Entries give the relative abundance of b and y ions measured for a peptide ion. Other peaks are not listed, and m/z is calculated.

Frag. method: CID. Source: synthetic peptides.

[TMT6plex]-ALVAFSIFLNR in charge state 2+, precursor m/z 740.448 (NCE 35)
289.1619, 14 (y(2)) / 301.2073, 718 (b(1)) / 375.2189, 42 (y(6)(2+)) /
402.2459, 42 (y(3)) / 414.2914, 958 (b(2)) / 484.2716, 14 (y(8)(2+)) /
513.3598, 662 (b(3)) / 549.3143, 127 (y(4)) / 584.3969, 578 (b(4)) /
590.3478, 56 (y(10)(2+)) / 662.3984, 197 (y(5)) / 749.4304, 239 (y(6)) /
818.4974, 352 (b(6)) / 896.4988, 408 (y(7)) / 931.5814, 197 (b(7)) /
967.5359, 944 (y(8)) / 1066.6044, 1000 (y(9)) / 1078.6498, 352 (b(8)) /
1179.6885, 704 (y(10)) / 1191.7339, 155 (b(9)) / 1305.7769, 563 (b(10))

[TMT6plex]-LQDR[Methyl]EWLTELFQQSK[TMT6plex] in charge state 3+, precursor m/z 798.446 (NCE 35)
343.2543, 70 (b(1)) / 360.2161, 10 (y(4)(2+)) / 376.2757, 220 (y(1)) /
378.7319, 40 (b(4)(2+)) / 433.7503, 20 (y(5)(2+)) / 443.2532, 100 (b(5)(2+)) /
463.3078, 580 (y(2)) / 471.3128, 60 (b(2)) / 490.2923, 10 (y(6)(2+)) /
536.2928, 90 (b(6)(2+)) / 554.8137, 10 (y(7)(2+)) / 586.3398, 490 (b(3)) /
591.3663, 610 (y(3)) / 592.8349, 240 (b(7)(2+)) / 605.3375, 10 (y(8)(2+)) /
643.3588, 190 (b(8)(2+)) / 661.8795, 20 (y(9)(2+)) / 707.8801, 1000 (b(9)(2+)) /
719.4249, 520 (y(4)) / 754.9192, 20 (y(10)(2+)) / 756.4565, 90 (b(4)) /
764.4221, 840 (b(10)(2+)) / 837.9563, 830 (b(11)(2+)) / 866.4933, 660 (y(5)) /
885.4991, 30 (b(5)) / 901.9855, 860 (b(12)(2+)) / 904.4988, 770 (y(12)(2+)) /
962.0123, 40 (y(13)(2+)) / 966.0148, 650 (b(13)(2+)) / 979.5774, 270 (y(6)) /
1009.5309, 110 (b(14)(2+)) / 1026.0416, 120 (y(14)(2+)) / 1071.5785, 40 (b(6)) /
1108.6200, 90 (y(7)) / 1184.6625, 90 (b(7)) / 1209.6677, 100 (y(8)) /
1285.7102, 40 (b(8)) / 1322.7517, 20 (y(9)) / 1414.7528, 100 (b(9)) /
1508.8311, 30 (y(10)) / 1527.8369, 80 (b(10)) / 1637.8737, 10 (y(11)) /
1674.9053, 70 (b(11)) / 1802.9639, 20 (b(12))

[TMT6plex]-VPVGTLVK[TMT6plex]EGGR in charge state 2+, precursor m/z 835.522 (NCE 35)
289.1619, 30 (y(3)) / 329.2386, 310 (b(1)) / 525.3598, 20 (b(3)) /
573.3456, 10 (y(9)(2+)) / 582.3813, 10 (b(4)) / 671.4062, 560 (y(11)(2+)) /
683.4290, 10 (b(5)) / 691.4446, 10 (b(9)(2+)) / 748.4661, 20 (b(11)(2+)) /
775.4623, 30 (y(5)) / 796.5130, 20 (b(6)) / 874.5308, 20 (y(6)) /
895.5814, 10 (b(7)) / 987.6149, 20 (y(7)) / 1088.6625, 20 (y(8)) /
1145.6840, 50 (y(9)) / 1244.7524, 20 (y(10)) / 1341.8052, 1000 (y(11)) /
1381.8820, 50 (b(9)) / 1495.9248, 30 (b(11))

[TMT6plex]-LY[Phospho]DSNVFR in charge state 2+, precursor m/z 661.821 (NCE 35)
322.1874, 50 (y(2)) / 343.2543, 20 (b(1)) / 421.2558, 20 (y(3)) /
535.2987, 20 (y(4)) / 586.2839, 20 (b(2)) / 622.3307, 1000 (y(5)) /
701.3109, 360 (b(3)) / 788.3429, 10 (b(4)) / 902.3858, 60 (b(5)) /
980.3873, 30 (y(7)) / 1001.4542, 100 (b(6)) / 1148.5227, 70 (b(7))

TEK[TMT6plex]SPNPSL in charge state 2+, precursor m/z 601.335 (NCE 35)
219.1339, 30 (y(2)) / 231.0975, 10 (b(2)) / 316.1867, 550 (y(3)) /
386.7238, 10 (b(5)(2+)) / 430.2296, 80 (y(4)) / 443.7452, 70 (b(6)(2+)) /
486.2898, 60 (y(7)(2+)) / 492.2716, 110 (b(7)(2+)) / 527.2824, 650 (y(5)) /
535.7876, 330 (b(8)(2+)) / 550.8111, 10 (y(8)(2+)) / 588.3555, 100 (b(3)) /
614.3144, 70 (y(6)) / 675.3875, 280 (b(4)) / 772.4402, 20 (b(5)) /
886.4832, 1000 (b(6)) / 971.5723, 40 (y(7))

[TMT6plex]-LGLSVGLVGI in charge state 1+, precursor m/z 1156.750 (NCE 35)
343.2543, 20 (b(1)) / 400.2757, 60 (b(2)) / 513.3598, 150 (b(3)) /
600.3918, 250 (b(4)) / 699.4603, 260 (b(5)) / 756.4817, 490 (b(6)) /
869.5658, 860 (b(7)) / 968.6342, 1000 (b(8)) / 1025.6556, 320 (b(9))

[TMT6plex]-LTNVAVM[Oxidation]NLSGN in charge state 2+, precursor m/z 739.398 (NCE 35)
277.1143, 175 (y(3)) / 343.2543, 100 (b(1)) / 390.1983, 50 (y(4)) /
444.3019, 75 (b(2)) / 504.2412, 200 (y(5)) / 558.3448, 100 (b(3)) /
651.2767, 725 (y(6)) / 657.4133, 450 (b(4)) / 728.4504, 275 (b(5)) /
750.3451, 150 (y(7)) / 821.3822, 350 (y(8)) / 827.5188, 1000 (b(6)) /
920.4506, 75 (y(9)) / 974.5542, 400 (b(7)) / 1034.4935, 50 (y(10)) /
1088.5972, 125 (b(8)) / 1135.5413, 100 (y(11)) / 1201.6812, 525 (b(9)) /
1288.7133, 50 (b(10))

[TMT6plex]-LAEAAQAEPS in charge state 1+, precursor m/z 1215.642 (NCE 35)
414.2914, 20 (b(2)) / 543.3340, 80 (b(3)) / 614.3711, 90 (b(4)) /
685.4082, 110 (b(5)) / 813.4668, 230 (b(6)) / 884.5039, 280 (b(7)) /
1013.5465, 1000 (b(8)) / 1110.5992, 30 (b(9))

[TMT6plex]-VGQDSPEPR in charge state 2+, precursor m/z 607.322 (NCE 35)
175.1190, 20 (y(1)) / 272.1717, 490 (y(2)) / 329.2386, 40 (b(1)) /
386.2601, 10 (b(2)) / 498.2671, 30 (y(4)) / 514.3187, 30 (b(3)) /
585.2991, 990 (y(5)) / 629.3456, 1000 (b(4)) / 700.3260, 10 (y(6)) /
716.3776, 70 (b(5)) / 813.4304, 10 (b(6)) / 885.4061, 70 (y(8)) /
942.4730, 740 (b(7)) / 1039.5258, 10 (b(8))